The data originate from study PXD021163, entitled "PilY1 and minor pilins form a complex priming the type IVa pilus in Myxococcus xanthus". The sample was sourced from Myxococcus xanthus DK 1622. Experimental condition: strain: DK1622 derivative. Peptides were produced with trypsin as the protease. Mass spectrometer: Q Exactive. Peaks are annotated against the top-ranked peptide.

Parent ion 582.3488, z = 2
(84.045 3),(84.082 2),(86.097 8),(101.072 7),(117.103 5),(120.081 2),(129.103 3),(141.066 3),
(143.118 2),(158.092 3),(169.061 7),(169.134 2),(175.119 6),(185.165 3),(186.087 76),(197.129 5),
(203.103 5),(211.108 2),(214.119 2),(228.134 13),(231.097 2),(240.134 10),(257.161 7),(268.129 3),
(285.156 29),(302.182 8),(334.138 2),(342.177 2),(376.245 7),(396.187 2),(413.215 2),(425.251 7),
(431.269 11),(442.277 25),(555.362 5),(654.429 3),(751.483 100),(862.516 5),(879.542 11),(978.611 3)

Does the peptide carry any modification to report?
No, none to report.

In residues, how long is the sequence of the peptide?
It contains 11 residues.

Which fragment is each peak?
175.12 = y1 +R | 442.28 = y4 +PGL | 555.36 = y5 +I | 654.43 = y6 +V | 751.48 = y7 +P | 376.25 = y7^2 | 879.54 = y8 +Q | 978.61 = y9 +V | 186.09 = b2 +AN | 285.16 = b3 +V | 413.22 = b4 +Q | 425.25 = y4-NH3 | 862.52 = y8-NH3 | 169.06 = b2-NH3 | 268.13 = b3-NH3 | 396.19 = b4-NH3 | 158.09 = a2 | 257.16 = a3 | 169.13 = PV-CO internal | 197.13 = PV internal | 214.12 = NV internal | 228.13 = VQ internal | 342.18 = NVQ internal | 84.05 = imm Q-NH3 | 86.10 = imm L/I | 101.07 = imm Q

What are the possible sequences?
ANVQPVIPGLR (very strong)

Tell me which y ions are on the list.
y1, y4, y5, y6, y7, y8 and y9.